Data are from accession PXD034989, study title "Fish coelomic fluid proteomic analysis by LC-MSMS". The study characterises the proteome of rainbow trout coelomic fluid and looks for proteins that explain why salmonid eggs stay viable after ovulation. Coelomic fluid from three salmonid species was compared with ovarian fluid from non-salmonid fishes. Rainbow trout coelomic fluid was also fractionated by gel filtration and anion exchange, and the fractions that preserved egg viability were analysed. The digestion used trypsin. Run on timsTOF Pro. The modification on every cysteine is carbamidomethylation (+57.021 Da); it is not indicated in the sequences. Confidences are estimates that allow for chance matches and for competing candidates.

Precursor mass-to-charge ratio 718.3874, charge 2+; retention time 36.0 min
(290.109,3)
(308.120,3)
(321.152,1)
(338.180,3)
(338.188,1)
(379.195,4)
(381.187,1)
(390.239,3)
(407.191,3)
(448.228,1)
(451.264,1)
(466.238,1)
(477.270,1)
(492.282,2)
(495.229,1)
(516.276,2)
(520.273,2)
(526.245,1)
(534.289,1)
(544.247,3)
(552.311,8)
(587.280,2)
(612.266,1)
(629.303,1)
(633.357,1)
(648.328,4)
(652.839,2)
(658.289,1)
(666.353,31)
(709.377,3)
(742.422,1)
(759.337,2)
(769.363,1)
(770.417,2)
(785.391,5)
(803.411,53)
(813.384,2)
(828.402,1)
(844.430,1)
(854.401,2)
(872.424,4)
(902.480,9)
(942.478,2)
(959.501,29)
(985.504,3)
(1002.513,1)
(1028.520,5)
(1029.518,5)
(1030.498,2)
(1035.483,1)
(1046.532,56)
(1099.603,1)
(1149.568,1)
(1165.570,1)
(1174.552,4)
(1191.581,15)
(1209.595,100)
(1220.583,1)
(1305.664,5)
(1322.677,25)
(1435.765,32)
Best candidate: IIYSGVHNTLYR [0.99]
PTMs: none
Explained intensity: 87%
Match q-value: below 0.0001
Source protein: Complement component C7 (c7a, A0A8C9X028)
Measured neutral mass: 1434.760 Da
Assignments: 321.152 -> y2-NH3, 338.180 -> y2, 381.187 -> internal SGVH, 390.239 -> b3, 407.191 -> internal YSGV, 451.264 -> y3, 466.238 -> internal HNTL, 477.270 -> b4, 516.276 -> b5-H2O, 534.289 -> b5, 552.311 -> y4, 633.357 -> b6, 652.839 -> y11-H2O++, 666.353 -> y5, 709.377 -> precursor-H2O++, 742.422 -> a7, 770.417 -> b7, 803.411 -> y6, 902.480 -> y7, 942.478 -> y8-NH3, 959.501 -> y8, 985.504 -> b9, 1028.520 -> y9-H2O, 1029.518 -> y9-H2O M+1, 1046.532 -> y9, 1191.581 -> y10-H2O, 1209.595 -> y10, 1305.664 -> y11-NH3, 1322.677 -> y11, 1435.765 -> precursor